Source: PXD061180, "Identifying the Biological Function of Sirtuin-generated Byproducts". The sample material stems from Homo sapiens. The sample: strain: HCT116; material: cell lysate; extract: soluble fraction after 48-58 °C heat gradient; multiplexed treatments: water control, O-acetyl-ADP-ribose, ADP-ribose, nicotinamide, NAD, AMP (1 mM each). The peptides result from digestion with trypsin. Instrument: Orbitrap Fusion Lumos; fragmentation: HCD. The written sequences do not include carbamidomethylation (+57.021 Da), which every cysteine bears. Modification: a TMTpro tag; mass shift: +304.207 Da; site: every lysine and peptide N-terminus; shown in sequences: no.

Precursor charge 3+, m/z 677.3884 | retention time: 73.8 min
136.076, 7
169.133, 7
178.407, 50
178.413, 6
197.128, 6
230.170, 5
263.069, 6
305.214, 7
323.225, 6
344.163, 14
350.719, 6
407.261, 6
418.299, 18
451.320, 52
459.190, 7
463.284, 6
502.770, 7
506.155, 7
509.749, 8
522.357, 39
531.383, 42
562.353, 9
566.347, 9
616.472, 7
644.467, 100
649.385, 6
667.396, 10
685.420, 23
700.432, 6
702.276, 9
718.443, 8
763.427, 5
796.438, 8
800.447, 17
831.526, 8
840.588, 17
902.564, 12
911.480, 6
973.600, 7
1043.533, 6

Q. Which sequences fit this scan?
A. LLLPVM(+15.99)DQDYAK
Match probability: 99%
Not ruled out: none

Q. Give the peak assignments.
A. 644.467 b3, 451.320 y1, 531.383 b2, 522.357 y2, 685.420 y3, 418.299 b1, 840.588 b5, 800.447 y4, 344.163 int. PVM(+15.99), 702.276 int. PVM(+15.99)DQD, 305.214 tag ion, 169.133 int. PV-CO, 459.190 int. PVM(+15.99)D, 506.155 int. M(+15.99)DQD, 616.472 a3, 136.076 imm(Y), 1043.533 y6, 911.480 y5-NH3, 197.128 int. PV, 263.069 int. M(+15.99)D

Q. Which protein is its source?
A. ER membrane protein complex subunit 1 (EMC1, Q8N766), residues 627 to 638.

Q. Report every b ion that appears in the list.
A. b1, b2, b3 and b5.

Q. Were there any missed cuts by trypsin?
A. There are none.